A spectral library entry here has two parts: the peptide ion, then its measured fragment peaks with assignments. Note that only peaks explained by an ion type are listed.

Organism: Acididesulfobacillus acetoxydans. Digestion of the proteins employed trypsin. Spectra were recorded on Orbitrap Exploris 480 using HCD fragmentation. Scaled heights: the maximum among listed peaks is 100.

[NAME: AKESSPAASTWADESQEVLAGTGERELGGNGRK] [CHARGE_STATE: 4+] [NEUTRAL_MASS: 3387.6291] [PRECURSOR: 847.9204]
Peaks
• 129.1026:23 y1-H2O
• 159.0925:37 Imm-W
• 503.2496:16 b5
• 665.8494:63 y13²⁺
• 671.3383:16 b7
• 701.3673:83 y14²⁺
• 742.3745:22 b8
• 757.9094:100 y15²⁺
• 807.4443:80 y16²⁺
• 829.4122:15 b9
• 871.9671:79 y17²⁺
• 888.4008:13 b17²⁺
• 912.4494:14 b10-H2O
• 927.4801:11 y18-NH3²⁺
• 930.4605:28 b10
• 935.9969:51 y18²⁺
• 970.9998:14 y19-NH3²⁺
• 979.5100:64 y19²⁺
• 1035.0254:11 y20-H2O²⁺
• 1044.0361:24 y20²⁺
• 1093.0312:11 y21-NH3²⁺
• 1101.5566:68 y21²⁺
• 1116.5416:11 b11
• 1137.0703:58 y22²⁺
• 1230.1096:16 y23²⁺
• 1302.5952:11 b13
Chance of being right: 0.99